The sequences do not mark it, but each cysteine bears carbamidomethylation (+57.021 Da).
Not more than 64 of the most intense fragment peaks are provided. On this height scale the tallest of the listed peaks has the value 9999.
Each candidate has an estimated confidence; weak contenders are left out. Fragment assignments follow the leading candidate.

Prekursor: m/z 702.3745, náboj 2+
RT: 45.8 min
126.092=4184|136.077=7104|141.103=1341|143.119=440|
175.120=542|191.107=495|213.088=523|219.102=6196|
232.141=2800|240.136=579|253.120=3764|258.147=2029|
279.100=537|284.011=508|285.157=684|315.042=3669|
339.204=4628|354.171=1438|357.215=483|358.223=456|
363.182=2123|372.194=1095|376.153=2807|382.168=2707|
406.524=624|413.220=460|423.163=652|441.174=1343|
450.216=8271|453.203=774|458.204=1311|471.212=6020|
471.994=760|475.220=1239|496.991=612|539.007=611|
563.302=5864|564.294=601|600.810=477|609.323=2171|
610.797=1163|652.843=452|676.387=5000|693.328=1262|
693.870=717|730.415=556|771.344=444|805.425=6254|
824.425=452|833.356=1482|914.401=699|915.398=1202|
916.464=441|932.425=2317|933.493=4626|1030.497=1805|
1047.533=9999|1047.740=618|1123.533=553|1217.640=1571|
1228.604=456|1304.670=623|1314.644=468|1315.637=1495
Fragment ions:
175.120 y1+ +R
232.141 y2+ +G
363.182 y3+ +M
450.216 y4+ +S
563.302 y5+ +L
676.387 y6+ +L
805.425 y7+ +E
933.493 y8+ +Q
1047.533 y9+ +N
1217.640 y10+ +K[Acetyl]
609.323 y10++
1304.670 y11+ +S
652.843 y11++
357.215 b3+ +VSK[Acetyl]
916.464 y8-NH3+
1030.497 y9-NH3+
600.810 y10-NH3++
339.204 b3-H2O+
824.425 b7-NH3+
693.870 precursor-NH3++
240.136 int. SK[Acetyl]-H2O
258.147 int. SK[Acetyl]
285.157 int. K[Acetyl]N
413.220 int. K[Acetyl]NQ
126.092 imm. K(ac)-NH3
143.119 imm. K(ac)
First choice: VSK[Acetyl]NQELLSMGR (90%) or [Acetyl]-VSKNQELLSMGR (5%)
Mods: acetylation on K3
Theoretical neutral mass: 1402.7238 Da
Precursor error: +7.5 ppm
Share of listed intensity explained: 53%
Protein's organism: Homo sapiens
Order taken from the database: none

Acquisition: Sample: Homo sapiens. Protein digestion was performed with trypsin. Ion dissociation was performed by HCD.